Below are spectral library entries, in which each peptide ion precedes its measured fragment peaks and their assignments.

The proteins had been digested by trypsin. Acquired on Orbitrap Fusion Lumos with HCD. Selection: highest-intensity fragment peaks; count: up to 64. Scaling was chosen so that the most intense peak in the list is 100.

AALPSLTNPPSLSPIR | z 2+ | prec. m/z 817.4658
<peaks>
136.075 | 11
157.133 | 20
159.091 | 5
175.118 | 9 "y1"
178.264 | 100
183.149 | 5
185.091 | 5
185.128 | 21
185.165 | 10
199.108 | 5
207.112 | 10
213.159 | 7
253.191 | 8
270.108 | 6
280.166 | 9 "internal-LPS-18"
298.177 | 5 "internal-LPS"
298.212 | 33
309.292 | 5
328.186 | 14
350.383 | 5
358.161 | 7
361.220 | 9
381.213 | 7
398.197 | 4
399.224 | 8 "internal-PSLT"
422.434 | 4
433.757 | 7 "y8(2+)"
439.223 | 5
472.286 | 5 "y4"
474.200 | 5
478.229 | 5
512.307 | 7
513.267 | 9 "internal-PSLTN"
526.323 | 5
528.266 | 5
532.753 | 4
580.273 | 5
641.350 | 7
689.889 | 15 "y13(2+)"
690.390 | 19 "y13(2+) M+1"
707.340 | 8
754.216 | 5
769.458 | 9 "y7"
814.404 | 31
815.406 | 38
866.508 | 76 "y8"
878.402 | 37
879.405 | 58
944.451 | 16
980.551 | 20 "y9"
1007.448 | 9
1008.448 | 13
1056.534 | 7
1057.532 | 8
1062.525 | 8
1081.596 | 27 "y10"
1120.528 | 8
1121.531 | 14
1171.559 | 6
1172.561 | 16
1236.559 | 25
1281.716 | 6 "y12"
1335.627 | 6
1378.763 | 28 "y13"
</peaks>
Certainty: 0.99

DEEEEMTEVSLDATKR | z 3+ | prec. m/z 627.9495
<peaks>
157.133 | 6
159.112 | 6 "internal-VS-28"
175.118 | 15 "y1"
178.261 | 41
178.271 | 20
181.060 | 24
185.055 | 5
185.164 | 6
187.107 | 6 "internal-VS"
199.071 | 15
213.086 | 7 "internal-TE-18"
217.081 | 100 "a2"
231.097 | 14 "internal-TE"
233.095 | 6 "internal-MT"
241.081 | 19 "internal-EE-18"
245.076 | 67 "b2"
259.092 | 24 "internal-EE"
332.161 | 6
344.127 | 7 "internal-EMT-18"
356.108 | 7 "b3-18"
362.137 | 6 "internal-EMT"
370.123 | 12 "internal-EEE-18"
374.119 | 16 "b3"
388.135 | 12 "internal-EEE"
395.724 | 9 "y7(2+)"
445.259 | 13 "y8(2+)"
455.159 | 8
473.169 | 6
475.297 | 14 "y4"
491.180 | 6 "internal-EEMT"
503.160 | 5 "b4"
509.779 | 9 "y9(2+)"
516.259 | 6
560.303 | 30 "y10(2+)"
584.199 | 7
590.324 | 25 "y5"
602.212 | 8
620.221 | 7
625.823 | 39 "y11(2+)"
648.370 | 5
656.338 | 5
681.340 | 11 "y12-18(2+)"
690.344 | 29 "y12(2+)"
703.408 | 24 "y6"
732.412 | 12
745.860 | 17 "y13-18(2+)"
754.864 | 39 "y13(2+)"
774.480 | 16
775.480 | 22
775.929 | 6
790.439 | 88 "y7"
801.373 | 6
801.875 | 8
810.381 | 28 "y14-18(2+)"
819.386 | 53 "y14(2+)"
857.409 | 12
889.507 | 43 "y8"
904.519 | 6
982.528 | 9
1018.550 | 25 "y9"
1067.583 | 11
1119.595 | 37 "y10"
1154.622 | 5
1250.635 | 11 "y11"
</peaks>
Certainty: 0.99